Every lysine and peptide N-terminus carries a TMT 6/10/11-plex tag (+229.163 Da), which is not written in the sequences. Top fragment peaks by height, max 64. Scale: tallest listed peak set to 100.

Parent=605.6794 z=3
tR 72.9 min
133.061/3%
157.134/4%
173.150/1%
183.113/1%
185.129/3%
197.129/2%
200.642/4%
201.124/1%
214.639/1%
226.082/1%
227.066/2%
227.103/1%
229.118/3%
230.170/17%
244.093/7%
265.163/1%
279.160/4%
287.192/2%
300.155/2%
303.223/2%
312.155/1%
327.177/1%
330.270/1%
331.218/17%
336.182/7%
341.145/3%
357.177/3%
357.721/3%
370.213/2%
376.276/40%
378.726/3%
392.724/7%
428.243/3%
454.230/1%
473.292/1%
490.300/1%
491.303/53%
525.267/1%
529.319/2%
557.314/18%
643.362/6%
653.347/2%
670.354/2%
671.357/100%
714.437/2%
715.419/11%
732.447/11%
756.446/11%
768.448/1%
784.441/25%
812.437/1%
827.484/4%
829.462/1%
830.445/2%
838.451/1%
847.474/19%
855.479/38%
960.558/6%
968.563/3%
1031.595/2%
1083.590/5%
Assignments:
ion	m/z
int(IA-CO)	157.134
int(IA)	185.129
int(ID-CO)	201.124
int(EN-H2O)	226.082
int(PE)	227.103
int(ID)	229.118
intact tag	230.170
int(EN)	244.093
int(AID)	300.155
a1	303.223
b1	331.218
int(PEN)	341.145
int(ENI)	357.177
y4-H2O^2+	357.721
y1	376.276
int(PENI)	454.230
y2-H2O	473.292
y2	491.303
int(PENIA)	525.267
a3	529.319
b3	557.314
a4	643.362
b4-H2O	653.347
b4	671.357
y4-H2O	714.437
y4-NH3	715.419
y4	732.447
a5	756.446
b5	784.441
a6	827.484
y5-H2O	829.462
y5-NH3	830.445
b6-NH3	838.451
y5	847.474
b6	855.479
y6	960.558
b7	968.563
y7	1031.595
b8	1083.590
Peptide: TPENIAIDQLDK, probability 99%
Mods: only the fixed ones
Molecular formula: C74[13C]8H137N17[15N]2O26
Calculated monoisotopic mass: 1814.0191 Da
Error: -1.5 ppm
Matched intensity: 89%
Bond coverage: 9 of 11
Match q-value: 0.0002
From protein: Mitochondrial import inner membrane translocase subunit Tim9 (Tim9a, Q9VYD7)
Organism: Drosophila melanogaster
Precursor neutral mass: 1814.016 Da
Stretches of unproven order: P2-E3, Q9-L10

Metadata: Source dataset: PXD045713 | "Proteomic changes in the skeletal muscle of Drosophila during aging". Biological source: Drosophila melanogaster. Sample details: run type: fraction series; strain: w1118; material: thorax (skeletal muscle), male; mixed conditions: age 1 week and 8 weeks; fraction: 10. The sample was digested using trypsin. The mass spectrometer used was Orbitrap Fusion, with HCD as the fragmentation method.